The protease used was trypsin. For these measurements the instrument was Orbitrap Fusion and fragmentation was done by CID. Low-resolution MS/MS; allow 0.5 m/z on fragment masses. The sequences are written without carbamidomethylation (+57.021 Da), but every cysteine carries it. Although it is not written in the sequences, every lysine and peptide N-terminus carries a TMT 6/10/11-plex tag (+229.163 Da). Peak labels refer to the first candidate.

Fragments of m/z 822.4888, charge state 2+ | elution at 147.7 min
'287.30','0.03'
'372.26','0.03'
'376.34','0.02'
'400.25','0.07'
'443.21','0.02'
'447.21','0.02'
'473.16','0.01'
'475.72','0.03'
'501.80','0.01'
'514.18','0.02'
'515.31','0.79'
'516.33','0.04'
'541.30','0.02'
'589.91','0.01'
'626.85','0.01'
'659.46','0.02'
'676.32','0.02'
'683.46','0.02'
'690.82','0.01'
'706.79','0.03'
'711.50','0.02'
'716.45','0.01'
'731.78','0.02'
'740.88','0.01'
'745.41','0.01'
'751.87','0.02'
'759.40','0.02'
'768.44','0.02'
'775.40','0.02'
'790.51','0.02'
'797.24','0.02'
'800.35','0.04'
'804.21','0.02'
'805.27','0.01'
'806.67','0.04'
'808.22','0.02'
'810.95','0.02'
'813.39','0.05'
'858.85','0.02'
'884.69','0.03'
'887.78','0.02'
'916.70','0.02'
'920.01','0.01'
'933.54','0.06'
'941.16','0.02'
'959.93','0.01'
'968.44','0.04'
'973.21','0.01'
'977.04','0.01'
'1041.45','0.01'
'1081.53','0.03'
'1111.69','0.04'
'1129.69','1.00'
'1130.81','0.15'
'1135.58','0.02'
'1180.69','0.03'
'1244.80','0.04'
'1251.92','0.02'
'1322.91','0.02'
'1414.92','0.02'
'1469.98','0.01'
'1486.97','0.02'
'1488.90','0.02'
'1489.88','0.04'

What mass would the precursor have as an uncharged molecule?
Mass (neutral) 1642.963 Da, computed as (m/z − 1.00728) × 2.

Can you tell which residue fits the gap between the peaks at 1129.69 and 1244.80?
Subtraction gives 115.11, which matches the residue mass of aspartate (D) (115.03).

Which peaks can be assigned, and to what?
mz,ion
676.32,y(6)+
933.54,y(9)+
1129.69,y(11)+
1244.80,y(12)+
287.30,b(1)+
400.25,b(2)+
515.31,b(3)+
711.50,b(5)+
968.44,b(8)+
1081.53,b(9)+
1180.69,b(10)+
659.46,y(6)-NH3+
1111.69,y(11)-H2O+
372.26,a(2)+
813.39,prec-H2O++
516.33,b(3)+ M+1
1130.81,y(11)+ M+1

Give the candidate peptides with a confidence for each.
GLDPVGTVIVAAFR, 99%

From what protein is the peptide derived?
DExH-box ATP-dependent RNA helicase DExH11 (PAPYR_3810, A0ABQ8UNQ2), residues 855 to 868.

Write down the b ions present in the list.
b1, b2, b3, b5, b8, b9 and b10.

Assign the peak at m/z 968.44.
The peak at m/z 968.44 is b(8)+: the first 8 residues (GLDPVGTV), charge 1+.

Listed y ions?
y6, y9, y11 and y12.